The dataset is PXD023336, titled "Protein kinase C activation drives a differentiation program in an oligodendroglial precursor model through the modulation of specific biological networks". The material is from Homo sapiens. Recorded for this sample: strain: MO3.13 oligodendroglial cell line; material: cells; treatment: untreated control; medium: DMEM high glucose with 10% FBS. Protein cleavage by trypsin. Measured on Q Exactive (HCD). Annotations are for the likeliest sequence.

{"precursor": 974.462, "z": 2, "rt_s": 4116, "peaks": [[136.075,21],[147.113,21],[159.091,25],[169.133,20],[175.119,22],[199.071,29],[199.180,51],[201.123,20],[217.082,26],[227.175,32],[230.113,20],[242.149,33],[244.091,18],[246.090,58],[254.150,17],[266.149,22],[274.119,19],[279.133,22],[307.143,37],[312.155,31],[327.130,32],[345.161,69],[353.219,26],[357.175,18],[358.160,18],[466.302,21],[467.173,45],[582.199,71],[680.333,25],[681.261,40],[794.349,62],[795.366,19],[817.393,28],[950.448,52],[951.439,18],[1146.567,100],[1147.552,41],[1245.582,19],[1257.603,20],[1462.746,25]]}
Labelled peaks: 147.113 y1; 199.071 b2-H2O; 201.123 internal SL; 217.082 b2; 230.113 internal TQ; 242.149 internal LQ; 244.091 internal QD; 254.150 internal PVG; 307.143 y2; 312.155 b3-H2O; 353.219 internal PVGV; 357.175 internal LQD; 466.302 internal PVGVL; 467.173 y3; 582.199 y4; 681.261 y5; 794.349 y6; 950.448 y8; 1146.567 y10; 1257.603 y11-NH3
Likeliest peptide: ESLQDTQPVGVLVDC(+57.02)C(+57.02)K
Confidence in the match: near certain, 99%
Modified residues: carbamidomethylation on C15 and carbamidomethylation on C16
Formula: C80H134N22O30S2
Bond coverage: 9 of 16
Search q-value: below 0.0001
Taxon: Homo sapiens
Residues whose order the peaks leave open: E1-S2, L3-Q7, P8-V9, G10-V11